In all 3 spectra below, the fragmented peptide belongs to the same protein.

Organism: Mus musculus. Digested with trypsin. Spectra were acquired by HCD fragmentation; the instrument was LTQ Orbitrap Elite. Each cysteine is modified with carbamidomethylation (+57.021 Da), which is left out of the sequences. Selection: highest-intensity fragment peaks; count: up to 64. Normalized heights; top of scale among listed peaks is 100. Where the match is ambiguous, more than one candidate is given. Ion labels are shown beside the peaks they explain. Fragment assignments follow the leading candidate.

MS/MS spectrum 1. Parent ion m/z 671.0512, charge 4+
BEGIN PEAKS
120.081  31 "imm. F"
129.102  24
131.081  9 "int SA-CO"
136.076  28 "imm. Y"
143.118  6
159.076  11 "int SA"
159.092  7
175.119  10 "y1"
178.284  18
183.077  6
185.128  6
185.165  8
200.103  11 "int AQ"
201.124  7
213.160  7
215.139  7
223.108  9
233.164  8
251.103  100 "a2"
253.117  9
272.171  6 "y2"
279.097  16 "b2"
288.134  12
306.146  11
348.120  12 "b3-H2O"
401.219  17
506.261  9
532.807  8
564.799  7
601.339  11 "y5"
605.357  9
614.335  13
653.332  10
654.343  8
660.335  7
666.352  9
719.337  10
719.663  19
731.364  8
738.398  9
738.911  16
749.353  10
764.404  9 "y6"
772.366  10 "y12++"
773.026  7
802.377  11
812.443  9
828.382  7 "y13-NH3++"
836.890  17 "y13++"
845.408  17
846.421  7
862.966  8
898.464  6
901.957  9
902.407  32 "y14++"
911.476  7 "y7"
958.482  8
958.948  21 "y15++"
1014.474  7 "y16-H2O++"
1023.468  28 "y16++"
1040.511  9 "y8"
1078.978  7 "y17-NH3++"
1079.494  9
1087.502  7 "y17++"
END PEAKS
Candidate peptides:
1. DYSAAQELMEDEMKEFYSKNPR, probability 99%

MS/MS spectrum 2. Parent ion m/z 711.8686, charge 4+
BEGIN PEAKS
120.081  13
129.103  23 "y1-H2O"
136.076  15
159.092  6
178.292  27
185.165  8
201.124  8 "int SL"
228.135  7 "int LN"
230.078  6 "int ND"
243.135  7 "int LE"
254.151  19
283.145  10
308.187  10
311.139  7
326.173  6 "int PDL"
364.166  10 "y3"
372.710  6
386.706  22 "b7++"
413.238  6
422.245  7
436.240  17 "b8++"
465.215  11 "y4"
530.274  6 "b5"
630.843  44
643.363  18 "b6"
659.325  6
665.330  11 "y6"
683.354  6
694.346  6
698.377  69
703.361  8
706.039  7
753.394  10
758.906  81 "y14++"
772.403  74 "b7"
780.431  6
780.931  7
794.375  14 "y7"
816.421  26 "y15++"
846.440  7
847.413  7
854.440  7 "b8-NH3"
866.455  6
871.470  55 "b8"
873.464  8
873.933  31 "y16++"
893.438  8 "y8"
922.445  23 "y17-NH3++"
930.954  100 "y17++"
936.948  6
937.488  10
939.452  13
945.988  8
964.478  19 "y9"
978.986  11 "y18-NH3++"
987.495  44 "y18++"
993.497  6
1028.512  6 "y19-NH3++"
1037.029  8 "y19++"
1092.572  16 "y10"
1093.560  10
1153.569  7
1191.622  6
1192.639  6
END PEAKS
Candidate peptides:
1. CKLAGLEVLNDDPDLVKAVESLTCGK, probability 99%

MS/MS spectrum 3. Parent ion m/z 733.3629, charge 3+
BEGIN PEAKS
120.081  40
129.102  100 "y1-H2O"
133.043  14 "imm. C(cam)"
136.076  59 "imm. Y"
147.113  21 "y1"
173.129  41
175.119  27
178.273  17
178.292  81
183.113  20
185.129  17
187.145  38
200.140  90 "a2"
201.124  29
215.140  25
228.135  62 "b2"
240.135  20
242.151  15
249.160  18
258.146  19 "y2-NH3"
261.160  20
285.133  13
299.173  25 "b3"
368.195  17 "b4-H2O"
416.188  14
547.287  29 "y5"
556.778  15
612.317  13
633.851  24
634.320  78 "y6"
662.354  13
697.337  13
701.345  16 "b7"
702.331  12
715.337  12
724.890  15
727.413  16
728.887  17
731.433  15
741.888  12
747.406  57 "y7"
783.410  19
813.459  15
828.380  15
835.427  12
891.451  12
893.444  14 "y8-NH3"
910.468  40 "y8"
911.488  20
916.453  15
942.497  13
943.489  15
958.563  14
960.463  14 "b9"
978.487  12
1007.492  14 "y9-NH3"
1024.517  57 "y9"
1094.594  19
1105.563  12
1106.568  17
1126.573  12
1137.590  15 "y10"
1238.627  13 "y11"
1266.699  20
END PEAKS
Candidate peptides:
1. NLASLSDVCTINYISGNTQK, probability 99%

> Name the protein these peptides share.
Tudor domain-containing protein 7 (Tdrd7, Q8K1H1).

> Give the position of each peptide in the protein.
NLASLSDVCTINYISGNTQK (368-387), DYSAAQELMEDEMKEFYSKNPR (474-495), CKLAGLEVLNDDPDLVKAVESLTCGK (565-590).

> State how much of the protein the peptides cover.
6%, that is 68 of 1086 residues.